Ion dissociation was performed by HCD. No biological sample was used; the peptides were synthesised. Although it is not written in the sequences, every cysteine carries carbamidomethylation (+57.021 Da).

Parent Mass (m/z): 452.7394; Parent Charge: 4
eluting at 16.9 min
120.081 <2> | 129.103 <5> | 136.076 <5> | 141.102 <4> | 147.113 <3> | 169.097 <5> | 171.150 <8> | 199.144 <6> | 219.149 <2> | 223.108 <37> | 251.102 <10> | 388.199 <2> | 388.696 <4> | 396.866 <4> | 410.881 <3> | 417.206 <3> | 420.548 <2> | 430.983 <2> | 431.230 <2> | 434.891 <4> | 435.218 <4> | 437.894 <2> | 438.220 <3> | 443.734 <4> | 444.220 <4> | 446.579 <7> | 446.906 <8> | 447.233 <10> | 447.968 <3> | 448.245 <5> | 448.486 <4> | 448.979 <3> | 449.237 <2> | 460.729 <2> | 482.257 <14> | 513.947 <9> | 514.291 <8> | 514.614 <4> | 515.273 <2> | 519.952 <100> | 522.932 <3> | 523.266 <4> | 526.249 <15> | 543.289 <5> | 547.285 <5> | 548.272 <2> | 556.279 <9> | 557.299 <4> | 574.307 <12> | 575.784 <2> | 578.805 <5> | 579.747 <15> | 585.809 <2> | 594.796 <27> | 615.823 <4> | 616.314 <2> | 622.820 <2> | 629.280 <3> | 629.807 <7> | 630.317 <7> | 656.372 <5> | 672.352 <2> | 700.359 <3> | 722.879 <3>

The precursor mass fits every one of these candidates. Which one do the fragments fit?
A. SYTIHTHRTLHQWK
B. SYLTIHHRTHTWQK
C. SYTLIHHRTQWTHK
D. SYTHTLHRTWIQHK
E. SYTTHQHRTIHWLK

Answer B: SYLTIHHRTHTWQK.

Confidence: 98%
What each peak is:
y1-H2O: 129.103
imm. Y: 136.076
y1: 147.113
a2: 223.108
b2: 251.102
y9+++: 410.881
y13++++: 430.983
int HHR: 431.230
y3-NH3: 444.220
p-NH3++++: 448.486
y11+++: 482.257
y12+++: 519.952
y8++: 547.285
y13+++: 574.307
y9++: 615.823
y10++: 672.352
y11++: 722.879